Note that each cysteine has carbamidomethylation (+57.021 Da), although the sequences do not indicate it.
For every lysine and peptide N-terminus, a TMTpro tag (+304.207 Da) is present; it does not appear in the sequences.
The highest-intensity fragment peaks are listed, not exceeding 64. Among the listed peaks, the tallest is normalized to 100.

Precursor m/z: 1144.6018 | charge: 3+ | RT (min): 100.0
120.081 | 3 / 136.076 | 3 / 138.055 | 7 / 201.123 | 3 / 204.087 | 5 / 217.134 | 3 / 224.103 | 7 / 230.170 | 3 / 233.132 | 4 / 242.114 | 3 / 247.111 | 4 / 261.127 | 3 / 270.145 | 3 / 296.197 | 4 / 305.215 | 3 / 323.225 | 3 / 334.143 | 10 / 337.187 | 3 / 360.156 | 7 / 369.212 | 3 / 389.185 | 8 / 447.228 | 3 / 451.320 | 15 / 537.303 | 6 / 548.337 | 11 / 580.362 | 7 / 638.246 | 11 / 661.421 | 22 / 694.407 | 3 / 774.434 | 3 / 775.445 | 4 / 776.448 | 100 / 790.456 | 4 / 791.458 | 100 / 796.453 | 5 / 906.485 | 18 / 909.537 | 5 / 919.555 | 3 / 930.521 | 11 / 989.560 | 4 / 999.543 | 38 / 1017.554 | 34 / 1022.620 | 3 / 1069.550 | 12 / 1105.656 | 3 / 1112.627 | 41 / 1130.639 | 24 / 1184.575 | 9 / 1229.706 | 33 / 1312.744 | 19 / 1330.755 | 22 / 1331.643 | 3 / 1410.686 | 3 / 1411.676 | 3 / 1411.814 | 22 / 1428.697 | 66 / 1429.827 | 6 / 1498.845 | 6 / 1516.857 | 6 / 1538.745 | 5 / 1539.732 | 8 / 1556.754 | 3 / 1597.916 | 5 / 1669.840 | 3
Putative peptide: SGVIDPGSIVTVSVM[+15.9949]LQPFDYDPNEK
Conf.: near certain
Monoisotopic mass: 3430.7827 Da | Share of listed intensity explained: 92% | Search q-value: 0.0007 | Protein match: Vesicle-associated membrane protein-associated protein A (Vapa, Q9Z270) | Position in protein: 65-90 | Specificity: one end was not made by the enzyme | Residues whose order the peaks leave open: S1-V3, P6-G7, V14-M15
Explained peaks: 451.32 is y1+, 580.36 is y2+, 694.41 is y3+, 791.46 is y4+, 906.49 is y5+, 1069.55 is y6+, 1184.58 is y7+, 1331.64 is y8+, 1428.70 is y9+, 1556.75 is y10+, 1669.84 is y11+, 548.34 is b3+, 661.42 is b4+, 776.45 is b5+, 930.52 is b7+, 1017.55 is b8+, 1130.64 is b9+, 1229.71 is b10+, 1330.76 is b11+, 1429.83 is b12+, 1516.86 is b13+, 774.43 is y4-NH3+, 1410.69 is y9-H2O+, 1411.68 is y9-NH3+, 1538.75 is y10-H2O+, 1539.73 is y10-NH3+, 999.54 is b8-H2O+, 1112.63 is b9-H2O+, 1312.74 is b11-H2O+, 1411.81 is b12-H2O+, 1498.85 is b13-H2O+, 1597.92 is b14-H2O+, 989.56 is a8+, 201.12 is internal SI, 224.10 is internal PGS-H2O, 233.13 is internal M[+15.9949]L-CO, 242.11 is internal PGS, 247.11 is internal VM[+15.9949], 261.13 is internal M[+15.9949]L, 334.14 is internal SVM[+15.9949], 360.16 is internal PFD, 389.19 is internal M[+15.9949]LQ, 447.23 is internal SVM[+15.9949]L, 638.25 is internal PFDYD, 120.08 is immonium F, 136.08 is immonium Y, 305.22 is tag ion

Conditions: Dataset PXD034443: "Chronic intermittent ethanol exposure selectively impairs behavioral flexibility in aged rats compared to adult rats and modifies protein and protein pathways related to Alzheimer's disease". Source species: Rattus norvegicus. Proteolysis: trypsin. Spectrometer: Q Exactive HF.